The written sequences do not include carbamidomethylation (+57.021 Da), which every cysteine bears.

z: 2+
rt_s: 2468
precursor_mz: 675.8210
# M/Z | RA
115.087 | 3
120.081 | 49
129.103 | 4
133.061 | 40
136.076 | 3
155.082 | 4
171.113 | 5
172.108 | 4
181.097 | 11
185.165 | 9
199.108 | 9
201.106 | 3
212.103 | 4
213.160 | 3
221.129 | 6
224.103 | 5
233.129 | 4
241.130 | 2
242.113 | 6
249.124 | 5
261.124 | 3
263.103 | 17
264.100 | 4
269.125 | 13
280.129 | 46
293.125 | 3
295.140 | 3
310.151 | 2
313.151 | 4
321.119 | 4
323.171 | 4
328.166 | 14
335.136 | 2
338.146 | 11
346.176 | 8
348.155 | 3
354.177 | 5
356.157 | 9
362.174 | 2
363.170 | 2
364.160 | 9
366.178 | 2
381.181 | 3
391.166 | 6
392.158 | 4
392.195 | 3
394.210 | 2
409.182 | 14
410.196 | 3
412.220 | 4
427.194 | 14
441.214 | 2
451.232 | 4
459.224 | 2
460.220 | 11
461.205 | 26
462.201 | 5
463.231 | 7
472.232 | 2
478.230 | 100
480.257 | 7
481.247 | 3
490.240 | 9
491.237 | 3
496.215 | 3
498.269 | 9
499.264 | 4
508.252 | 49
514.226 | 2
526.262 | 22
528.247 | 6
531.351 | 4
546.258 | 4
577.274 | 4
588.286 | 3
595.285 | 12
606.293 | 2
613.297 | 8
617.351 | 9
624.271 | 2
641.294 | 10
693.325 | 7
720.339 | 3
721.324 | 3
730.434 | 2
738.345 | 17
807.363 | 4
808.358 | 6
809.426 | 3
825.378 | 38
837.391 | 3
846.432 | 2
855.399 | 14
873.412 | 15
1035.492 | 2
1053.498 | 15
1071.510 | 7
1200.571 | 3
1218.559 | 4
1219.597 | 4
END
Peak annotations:
mz,ion
133.06,y1
280.13,y2
381.18,y3
478.23,y4
641.29,y5
738.35,y6
825.38,y7
212.10,b3
269.13,b4
356.16,b5
427.19,b6
526.26,b7
613.30,b8
873.41,b10
1071.51,b12
263.10,y2-NH3
363.17,y3-H2O
460.22,y4-H2O
461.21,y4-NH3
624.27,y5-NH3
720.34,y6-H2O
721.32,y6-NH3
807.36,y7-H2O
808.36,y7-NH3
338.15,b5-H2O
409.18,b6-H2O
508.25,b7-H2O
595.29,b8-H2O
855.40,b10-H2O
1053.50,b12-H2O
1200.57,b13-H2O
241.13,a4
498.27,a7
155.08,GP internal
171.11,AV internal
181.10,PT-H2O internal
199.11,PT internal
221.13,TF-CO internal
224.10,PGS-H2O internal
233.13,PY-CO internal
242.11,PGS internal
249.12,TF internal
261.12,PY internal
313.15,PGSA internal
328.17,PTF-H2O internal
346.18,PTF internal
348.16,SPY internal
362.17,YPT internal
412.22,PGSAV internal
459.22,PYPT internal
606.29,PYPTF internal
120.08,immonium F
136.08,immonium Y
Shortlist:
1. GGPGSAVSPYPTFN - high, 99%
Modified residues: none
Bond coverage: 11 of 13
Protein: Annexin A1 (ANXA1, P04083)
Location: 30-43
Organism: Homo sapiens

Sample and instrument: The sample was prepared from Homo sapiens. Acquired with HCD fragmentation.